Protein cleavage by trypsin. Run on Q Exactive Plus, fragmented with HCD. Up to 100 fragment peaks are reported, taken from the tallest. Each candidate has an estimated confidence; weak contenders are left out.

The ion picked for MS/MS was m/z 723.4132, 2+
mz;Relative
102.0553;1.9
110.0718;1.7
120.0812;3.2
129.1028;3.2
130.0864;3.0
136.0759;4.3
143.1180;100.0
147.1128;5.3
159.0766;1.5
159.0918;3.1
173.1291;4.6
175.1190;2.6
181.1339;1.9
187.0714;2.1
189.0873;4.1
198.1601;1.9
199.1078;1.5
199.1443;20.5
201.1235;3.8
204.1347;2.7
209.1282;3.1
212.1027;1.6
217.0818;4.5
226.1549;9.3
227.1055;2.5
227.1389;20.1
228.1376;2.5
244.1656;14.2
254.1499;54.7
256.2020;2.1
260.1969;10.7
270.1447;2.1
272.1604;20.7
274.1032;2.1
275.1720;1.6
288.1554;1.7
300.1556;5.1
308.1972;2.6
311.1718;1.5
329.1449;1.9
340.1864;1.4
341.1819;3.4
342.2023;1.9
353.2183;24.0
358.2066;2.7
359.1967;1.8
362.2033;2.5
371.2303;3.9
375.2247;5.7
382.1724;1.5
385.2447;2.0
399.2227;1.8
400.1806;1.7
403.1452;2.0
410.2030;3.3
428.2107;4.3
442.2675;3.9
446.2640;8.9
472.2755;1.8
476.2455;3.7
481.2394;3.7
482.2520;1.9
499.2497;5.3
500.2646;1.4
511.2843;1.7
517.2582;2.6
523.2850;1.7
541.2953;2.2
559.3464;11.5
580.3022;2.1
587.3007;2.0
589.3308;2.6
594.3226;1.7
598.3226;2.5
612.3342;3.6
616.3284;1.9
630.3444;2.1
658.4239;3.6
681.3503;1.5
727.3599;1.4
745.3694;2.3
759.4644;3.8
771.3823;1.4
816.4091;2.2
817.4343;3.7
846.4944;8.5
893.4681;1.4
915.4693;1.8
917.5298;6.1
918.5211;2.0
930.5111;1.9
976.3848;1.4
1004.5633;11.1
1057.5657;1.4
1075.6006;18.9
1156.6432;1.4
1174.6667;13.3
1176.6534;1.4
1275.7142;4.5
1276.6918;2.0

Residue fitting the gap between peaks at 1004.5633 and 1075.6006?
It works out to 71.0373, which fits alanine (A) (residue mass 71.0371).

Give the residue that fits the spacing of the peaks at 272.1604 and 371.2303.
Delta = 99.0699; match: valine (V) (residue mass 99.0684).

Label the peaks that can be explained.
y1 +K: 147.1128
y2 +I: 260.1969
y3 +D: 375.2247
y4 +A: 446.2640
y5 +L: 559.3464
y7 +TV: 759.4644
y8 +S: 846.4944
y9 +A: 917.5298
y10 +S: 1004.5633
y11 +A: 1075.6006
y12 +V: 1174.6667
y13 +T: 1275.7142
b2 +[+57.0215]-LT: 272.1604
b3 +V: 371.2303
b4 +A: 442.2675
y1-H2O: 129.1028
y1-NH3: 130.0864
b2-H2O: 254.1499
b3-H2O: 353.2183
b5-H2O: 511.2843
a1: 143.1180
a2: 244.1656
internal AS: 159.0766
internal TV-CO: 173.1291
internal AD: 187.0714
internal ST: 189.0873
internal TV: 201.1235
internal STV-H2O: 270.1447
internal STV: 288.1554
internal LAD: 300.1556
internal TVLA: 385.2447
internal VLAD: 399.2227

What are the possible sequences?
[+57.0215]-LTVASASTVLADIK
Confidence: high, 85%
Alternative assignments: none of these (very low, 15%)

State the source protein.
Large ribosomal subunit protein uL18 (rplR, A0AA91DA64, Methylomonas koyamae), residues 46 to 59.

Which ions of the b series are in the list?
b2, b3 and b4.

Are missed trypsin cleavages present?
Missed cleavages: none.